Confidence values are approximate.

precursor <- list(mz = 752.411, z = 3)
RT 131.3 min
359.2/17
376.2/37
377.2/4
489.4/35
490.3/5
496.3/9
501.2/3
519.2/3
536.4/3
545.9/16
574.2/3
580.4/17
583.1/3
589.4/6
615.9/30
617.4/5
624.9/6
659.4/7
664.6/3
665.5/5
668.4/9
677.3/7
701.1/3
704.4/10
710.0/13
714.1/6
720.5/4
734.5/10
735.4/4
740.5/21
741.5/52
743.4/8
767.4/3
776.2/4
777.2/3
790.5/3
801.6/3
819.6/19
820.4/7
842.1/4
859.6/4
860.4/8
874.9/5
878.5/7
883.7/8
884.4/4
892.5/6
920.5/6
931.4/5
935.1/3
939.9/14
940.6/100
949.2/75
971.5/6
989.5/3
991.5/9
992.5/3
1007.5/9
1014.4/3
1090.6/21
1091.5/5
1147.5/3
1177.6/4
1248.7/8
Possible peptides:
  [TMT6plex]-FVSGEEIVSASTDSQLK[TMT6plex] | 0.99
Elemental formula: C93[13C]8H165N21[15N]2O34
Calculated monoisotopic mass: 2254.2098 Da
Share of listed intensity explained: 58%
Cleavages seen: 11 of 16
Source protein: E3 ubiquitin-protein ligase COP1 (COP1, Q8NHY2)
Measured neutral mass: 2254.211 Da
Peak labels: y1-NH3 359.2 | y1 376.2 | y2 489.4 | y2 iso1 490.3 | b7++ 496.3 | b8++ 545.9 | b9-H2O++ 580.4 | b9++ 589.4 | b10-H2O++ 615.9 | y3 617.4 | b11++ 668.4 | y4 704.4 | b12-H2O++ 710.0 | y5 or b14++ 819.6 | b6-H2O 860.4 | b6 878.5 | y6 920.5 | y16++ 939.9 | b16++ 940.6 | y7-H2O 989.5 | b7 991.5 | b7 iso1 992.5 | y7 1007.5 | b8 1090.6 | b8 iso1 1091.5 | b9 1177.6 | b10 1248.7

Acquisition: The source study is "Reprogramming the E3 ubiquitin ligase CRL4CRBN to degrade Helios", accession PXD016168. Taxon: Homo sapiens. The protease used was trypsin. The instrument was Orbitrap Fusion Lumos, and the fragmentation method was CID. Fragment tolerance: 0.5 m/z.